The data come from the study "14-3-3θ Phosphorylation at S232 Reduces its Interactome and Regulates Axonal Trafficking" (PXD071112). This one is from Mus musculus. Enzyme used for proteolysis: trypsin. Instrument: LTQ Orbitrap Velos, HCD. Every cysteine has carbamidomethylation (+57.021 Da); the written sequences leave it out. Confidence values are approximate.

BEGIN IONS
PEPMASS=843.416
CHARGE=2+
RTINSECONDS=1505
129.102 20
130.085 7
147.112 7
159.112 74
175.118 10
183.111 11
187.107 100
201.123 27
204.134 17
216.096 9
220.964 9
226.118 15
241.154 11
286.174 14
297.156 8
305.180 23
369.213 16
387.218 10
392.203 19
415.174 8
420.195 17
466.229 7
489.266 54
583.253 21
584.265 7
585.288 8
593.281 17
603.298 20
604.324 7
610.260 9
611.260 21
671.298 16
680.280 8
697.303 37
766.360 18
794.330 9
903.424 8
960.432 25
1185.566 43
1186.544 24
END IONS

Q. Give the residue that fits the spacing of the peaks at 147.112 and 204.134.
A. The residue mass of glycine (G) is 57.021, which matches the gap of 57.022.

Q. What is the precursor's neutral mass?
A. 1684.817 Da, the result of (m/z minus 1.00728) times 2.

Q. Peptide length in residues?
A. It has 16 residues.

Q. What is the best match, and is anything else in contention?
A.
  SVVTNPQGHYNPSTGK (prob. 0.99)

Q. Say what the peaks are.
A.
  129.102 y_1-H2O
  130.085 y_1-NH3
  147.112 y_1
  159.112 a_2
  183.111 int(VT-H2O)
  187.107 b_2
  201.123 int(VT)
  204.134 y_2
  216.096 int(TN)
  226.118 int(PQ)
  286.174 b_3
  305.180 y_3
  369.213 b_4-H2O
  387.218 b_4
  420.195 int(PQGH)
  489.266 y_5
  585.288 y_6-H2O
  593.281 y_11 2+
  603.298 y_6
  697.303 int(PQGHYN)
  766.360 y_7
  903.424 y_8
  960.432 y_9
  1185.566 y_11

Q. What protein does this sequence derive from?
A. Complement C1q subcomponent subunit C (C1qc, Q02105), residues 143 to 158 (shared; other genes: 1).

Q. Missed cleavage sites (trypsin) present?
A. None were missed.

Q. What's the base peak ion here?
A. Peak at m/z 187.107, assigned b_2: the first 2 residues (SV), charge 1+.

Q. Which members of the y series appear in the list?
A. y1, y2, y3, y5, y6, y7, y8, y9 and y11.